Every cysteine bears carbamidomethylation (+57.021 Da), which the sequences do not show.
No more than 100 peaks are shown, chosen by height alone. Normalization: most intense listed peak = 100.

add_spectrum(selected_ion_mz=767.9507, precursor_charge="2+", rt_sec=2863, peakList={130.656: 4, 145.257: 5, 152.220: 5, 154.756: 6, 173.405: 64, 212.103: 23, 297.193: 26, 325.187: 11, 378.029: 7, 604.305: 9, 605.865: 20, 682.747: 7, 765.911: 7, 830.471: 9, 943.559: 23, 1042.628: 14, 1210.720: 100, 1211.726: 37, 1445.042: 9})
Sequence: GGPLPAVLLLESGGVR
Conf.: fairly high, 90%
Next best: none found
Mods: none | Calculated mass: 1533.8879 Da | Error: -0.7 ppm | Bonds covered: 6 of 15 | From protein: Malonyl-S-ACP:biotin-protein carboxyltransferase MADC (madC, A0A0D8FTA5) | Residues: 122-137 | Protein's organism: Ferrimicrobium acidiphilum | Observed mass: 1533.887 Da
Ions assigned: 212.103 [b3] | 297.193 [a4] | 325.187 [b4] | 604.305 [y6] | 605.865 [y12²⁺] | 830.471 [y8] | 943.559 [y9] | 1042.628 [y10] | 1210.720 [y12] | 1211.726 [y12 13C]

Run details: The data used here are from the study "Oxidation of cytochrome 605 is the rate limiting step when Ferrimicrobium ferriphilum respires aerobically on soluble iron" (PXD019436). Biological source: Ferrimicrobium acidiphilum DSM 19497. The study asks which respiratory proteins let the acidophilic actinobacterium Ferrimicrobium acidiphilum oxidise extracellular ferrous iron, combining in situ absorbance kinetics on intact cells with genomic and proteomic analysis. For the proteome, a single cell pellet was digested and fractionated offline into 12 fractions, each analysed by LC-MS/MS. Recorded for this sample: strain: DSM 19497; material: cells. Protein digestion was performed with trypsin. MS instrument: Orbitrap Fusion | fragmentation: HCD.